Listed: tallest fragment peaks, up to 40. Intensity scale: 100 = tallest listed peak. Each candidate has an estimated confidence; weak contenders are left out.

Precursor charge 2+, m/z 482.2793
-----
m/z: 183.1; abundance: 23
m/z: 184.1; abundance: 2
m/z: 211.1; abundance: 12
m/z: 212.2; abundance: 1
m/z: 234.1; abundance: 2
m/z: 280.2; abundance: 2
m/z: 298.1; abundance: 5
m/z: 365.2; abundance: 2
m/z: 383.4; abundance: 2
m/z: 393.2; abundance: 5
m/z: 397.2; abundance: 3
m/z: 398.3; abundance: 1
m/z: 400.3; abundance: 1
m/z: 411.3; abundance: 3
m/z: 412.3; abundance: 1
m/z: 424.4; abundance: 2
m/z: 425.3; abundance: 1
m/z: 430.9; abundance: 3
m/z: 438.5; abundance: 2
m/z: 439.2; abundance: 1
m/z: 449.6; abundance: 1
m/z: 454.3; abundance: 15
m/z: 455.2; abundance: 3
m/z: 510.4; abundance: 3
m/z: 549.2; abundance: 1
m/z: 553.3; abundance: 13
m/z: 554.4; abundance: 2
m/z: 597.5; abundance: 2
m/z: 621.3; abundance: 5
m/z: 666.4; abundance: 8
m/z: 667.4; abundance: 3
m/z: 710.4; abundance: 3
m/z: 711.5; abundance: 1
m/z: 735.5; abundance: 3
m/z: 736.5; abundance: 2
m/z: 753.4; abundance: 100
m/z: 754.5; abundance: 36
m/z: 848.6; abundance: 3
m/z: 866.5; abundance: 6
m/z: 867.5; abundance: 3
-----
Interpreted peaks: a2 = 183.1, b2 = 211.1, y2 = 234.1, b3-18 = 280.2, b3 = 298.1, b4-18 = 393.2, y3 = 397.2, b4 = 411.3, b4 iso1 = 412.3, y4 = 454.3, y4 iso1 = 455.2, b5 = 510.4, y5 = 553.3, y5 iso1 = 554.4, y6 = 666.4, y6 iso1 = 667.4, y7-18 = 735.5, y7 = 753.4, y7 iso1 = 754.5, y8-18 = 848.6, y8 = 866.5, y8 iso1 = 867.5
Best hit: PISLVGYSK
Estimated probability: 0.99
Runners-up: none
Mods: none
Mass error: +0.4 ppm
Matched intensity: 88%
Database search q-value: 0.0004
Organism: Mesomycoplasma hyopneumoniae
Observed mass: 962.544 Da

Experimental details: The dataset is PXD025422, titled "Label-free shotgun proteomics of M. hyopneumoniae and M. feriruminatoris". Species in the dataset: Mesomycoplasma hyopneumoniae 232 and Mycoplasma feriruminatoris. Sample details: strain: 232; material: cells; medium: Hayflick medium without glucose with 0.5% sodium pyruvate; time: 48 h growth. Enzyme used for proteolysis: trypsin. Fragment spectra were generated by CID and measured on LTQ Orbitrap Velos. Fragment tolerance: 0.5 m/z.